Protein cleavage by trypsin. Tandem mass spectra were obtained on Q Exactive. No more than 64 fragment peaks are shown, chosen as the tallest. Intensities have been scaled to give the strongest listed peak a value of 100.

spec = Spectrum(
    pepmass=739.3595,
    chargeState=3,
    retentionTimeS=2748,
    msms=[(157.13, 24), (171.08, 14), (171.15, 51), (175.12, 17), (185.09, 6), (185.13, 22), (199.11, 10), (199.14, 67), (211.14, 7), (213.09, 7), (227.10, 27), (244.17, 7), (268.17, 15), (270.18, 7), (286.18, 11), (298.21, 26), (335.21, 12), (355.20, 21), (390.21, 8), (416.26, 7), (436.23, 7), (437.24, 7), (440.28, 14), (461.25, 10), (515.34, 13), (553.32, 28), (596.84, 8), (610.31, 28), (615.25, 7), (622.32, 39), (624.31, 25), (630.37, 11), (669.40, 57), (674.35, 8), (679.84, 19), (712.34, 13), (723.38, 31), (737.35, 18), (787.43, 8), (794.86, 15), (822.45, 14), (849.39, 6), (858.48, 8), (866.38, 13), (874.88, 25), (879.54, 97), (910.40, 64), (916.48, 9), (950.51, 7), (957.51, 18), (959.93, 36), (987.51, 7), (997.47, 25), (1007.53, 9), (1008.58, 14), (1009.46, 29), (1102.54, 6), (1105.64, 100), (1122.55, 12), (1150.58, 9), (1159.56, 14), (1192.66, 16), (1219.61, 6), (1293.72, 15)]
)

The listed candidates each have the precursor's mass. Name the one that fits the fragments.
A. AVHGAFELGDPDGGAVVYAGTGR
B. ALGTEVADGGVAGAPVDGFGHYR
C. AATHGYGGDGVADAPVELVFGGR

Option A.

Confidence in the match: 99%
Labelled peaks: 723.38 (y_7) | 610.31 (y_13^2) | 997.47 (b_10) | 624.31 (y_6) | 175.12 (y_1) | 822.45 (y_8) | 712.34 (b_7) | 1122.55 (y_12) | 461.25 (y_5) | 1007.53 (y_11) | 390.21 (y_4) | 436.23 (b_5) | 950.51 (y_10) | 1219.61 (y_13)
Looks chimeric with: AITSPEPLPGVAAVR [z=2] - 185.13 (b_2) | 286.18 (b_3) | 669.40 (y_7) | 879.54 (y_9) | 1008.58 (y_10) | 1105.64 (y_11) | 1192.66 (y_12) | 1293.72 (y_13)